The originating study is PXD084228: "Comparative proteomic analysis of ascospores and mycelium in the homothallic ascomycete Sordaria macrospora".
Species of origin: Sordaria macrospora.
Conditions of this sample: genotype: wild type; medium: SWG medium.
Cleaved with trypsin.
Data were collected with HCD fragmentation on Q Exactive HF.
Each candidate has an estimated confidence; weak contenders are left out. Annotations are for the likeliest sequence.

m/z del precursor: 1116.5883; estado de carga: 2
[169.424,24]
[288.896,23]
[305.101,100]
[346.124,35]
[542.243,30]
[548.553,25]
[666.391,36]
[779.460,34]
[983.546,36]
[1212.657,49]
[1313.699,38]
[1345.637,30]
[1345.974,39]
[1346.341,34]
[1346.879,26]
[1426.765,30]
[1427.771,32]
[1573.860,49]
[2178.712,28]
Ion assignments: 666.391 is y6, 779.460 is y7 +L, 983.546 is y9 +GF, 1212.657 is y12 +GAT, 1313.699 is y13 +T, 1573.860 is y15 +FL, 346.124 is b3 +SEE, 542.243 is b5-H2O
Proposed peptide: SEELTVFLTGATGFLGSYLVK (prob. 0.90)
Formula: C104H162N22O32; Monoisotopic mass: 2231.1726 Da; Explained intensity: 44%; Bonds covered: 7 of 20; Taxon: Sordaria macrospora; Precursor neutral mass: 2231.162 Da